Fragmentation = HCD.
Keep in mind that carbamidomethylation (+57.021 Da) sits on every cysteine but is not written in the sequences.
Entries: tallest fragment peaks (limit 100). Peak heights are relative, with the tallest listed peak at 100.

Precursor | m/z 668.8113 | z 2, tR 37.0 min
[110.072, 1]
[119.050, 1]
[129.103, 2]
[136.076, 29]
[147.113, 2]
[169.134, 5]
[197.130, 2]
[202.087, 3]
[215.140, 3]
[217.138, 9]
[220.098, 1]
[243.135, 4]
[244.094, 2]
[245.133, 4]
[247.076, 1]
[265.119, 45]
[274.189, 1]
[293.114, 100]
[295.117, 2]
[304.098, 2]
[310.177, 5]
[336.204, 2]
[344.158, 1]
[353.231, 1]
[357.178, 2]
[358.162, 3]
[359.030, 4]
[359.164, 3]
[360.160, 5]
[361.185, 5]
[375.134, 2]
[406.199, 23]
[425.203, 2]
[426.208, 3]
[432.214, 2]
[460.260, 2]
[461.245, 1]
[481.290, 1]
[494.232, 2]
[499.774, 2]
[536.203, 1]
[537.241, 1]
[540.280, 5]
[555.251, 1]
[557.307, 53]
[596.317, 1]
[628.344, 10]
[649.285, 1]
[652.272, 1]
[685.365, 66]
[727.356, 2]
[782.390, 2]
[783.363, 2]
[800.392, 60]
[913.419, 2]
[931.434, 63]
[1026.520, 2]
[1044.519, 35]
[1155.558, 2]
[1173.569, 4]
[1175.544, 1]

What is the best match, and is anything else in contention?
  YEIMDGAPVRGE (0.99)

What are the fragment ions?
361.185 = y(3) +RGE; 557.307 = y(5) +PV; 628.344 = y(6) +A; 685.365 = y(7) +G; 800.392 = y(8) +D; 931.434 = y(9) +M; 1044.519 = y(10) +I; 1173.569 = y(11) +E; 293.114 = b(2) +YE; 406.199 = b(3) +I; 537.241 = b(4) +M; 652.272 = b(5) +D; 344.158 = y(3)-NH3; 540.280 = y(5)-NH3; 782.390 = y(8)-H2O; 783.363 = y(8)-NH3; 913.419 = y(9)-H2O; 1155.558 = y(11)-H2O; 265.119 = a(2); 169.134 = internal PV-CO; 197.130 = internal PV; 215.140 = internal EI-CO; 217.138 = internal IM-CO; 243.135 = internal EI; 244.094 = internal DGA; 245.133 = internal IM; 247.076 = internal MD; 304.098 = internal MDG; 353.231 = internal PVR; 360.160 = internal IMD; 375.134 = internal MDGA; 136.076 = imm. Y

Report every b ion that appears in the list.
b2, b3, b4 and b5.

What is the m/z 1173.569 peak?
At m/z 1173.569: y(11), corresponding to the last 11 residues (EIMDGAPVRGE), charge 1+.

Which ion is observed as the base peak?
At m/z 293.114: b(2), corresponding to the first 2 residues (YE), charge 1+.

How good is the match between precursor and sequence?
theoretical_mz=668.8137; error=-3.6 ppm.